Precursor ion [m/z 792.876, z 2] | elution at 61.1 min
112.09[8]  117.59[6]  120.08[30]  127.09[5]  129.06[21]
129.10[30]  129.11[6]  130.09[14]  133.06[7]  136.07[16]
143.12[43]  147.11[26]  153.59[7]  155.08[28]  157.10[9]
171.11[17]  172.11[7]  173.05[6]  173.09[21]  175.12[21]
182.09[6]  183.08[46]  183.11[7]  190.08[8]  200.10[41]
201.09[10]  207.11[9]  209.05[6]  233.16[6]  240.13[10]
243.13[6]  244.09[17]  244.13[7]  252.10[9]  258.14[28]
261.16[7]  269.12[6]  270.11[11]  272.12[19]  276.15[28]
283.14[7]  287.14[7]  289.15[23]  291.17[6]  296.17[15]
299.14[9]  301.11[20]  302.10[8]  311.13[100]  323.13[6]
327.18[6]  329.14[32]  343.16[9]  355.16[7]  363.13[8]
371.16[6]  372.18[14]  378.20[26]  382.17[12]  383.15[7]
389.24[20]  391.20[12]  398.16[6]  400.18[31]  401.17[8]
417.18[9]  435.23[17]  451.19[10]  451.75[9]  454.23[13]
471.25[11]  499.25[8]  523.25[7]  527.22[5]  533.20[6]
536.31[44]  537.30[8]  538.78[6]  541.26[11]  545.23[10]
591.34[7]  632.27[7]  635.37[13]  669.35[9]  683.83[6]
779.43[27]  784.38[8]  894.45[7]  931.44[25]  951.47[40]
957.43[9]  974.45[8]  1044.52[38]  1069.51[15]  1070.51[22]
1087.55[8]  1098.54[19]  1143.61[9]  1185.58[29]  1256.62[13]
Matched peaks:
mz,ion
147.11,y1 +K
276.15,y2 +E
389.24,y3 +I
536.31,y4 +F
635.37,y5 +V
779.43,y7 +GS
894.45,y8 +D
951.47,y9 +G
1098.54,y10 +F
1185.58,y11 +S
1256.62,y12 +A
201.09,b2 +EA
329.14,b3 +Q
400.18,b4 +A
129.10,y1-18
130.09,y1-17
258.14,y2-18
541.26,y10-17^2
683.83,y13-18^2
183.08,b2-18
311.13,b3-18
382.17,b4-18
383.15,b4-17
173.09,a2
372.18,a4
172.11,int(AQ-28)
173.05,int(GD)
200.10,int(AQ)
233.16,int(FI-28)
243.13,int(IE)
244.13,int(GSV)
261.16,int(FI)
391.20,int(GSVF)
120.08,Imm-F
Suggested sequence: EAQASFGDGSVFIEK
How sure: 99%
Modified residues: none; Chemical formula: C70H105N17O25; Theoretical neutral mass: 1583.7468 Da; Explained intensity: 50%; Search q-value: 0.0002; Protein: Pyruvate carboxylase, subunit A (pycA, A0A0K2GAB2); Species: Nitrospira moscoviensis; Observed mass: 1583.737 Da; Residues the ladder does not order: E1-A2, G9-S10

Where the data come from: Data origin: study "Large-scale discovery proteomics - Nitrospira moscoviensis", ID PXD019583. Sample: Nitrospira moscoviensis. Sample details: run type: fraction series; strain: M-1; genome: NZ_CP011801.1; material: cells; medium: NOB mineral salts medium with nitrite; setting: membrane bioreactor, steady state; extract: soluble protein fraction, high pH reversed-phase fractionated; fraction: high pH fraction 3. Enzyme: trypsin. Measured on Q Exactive.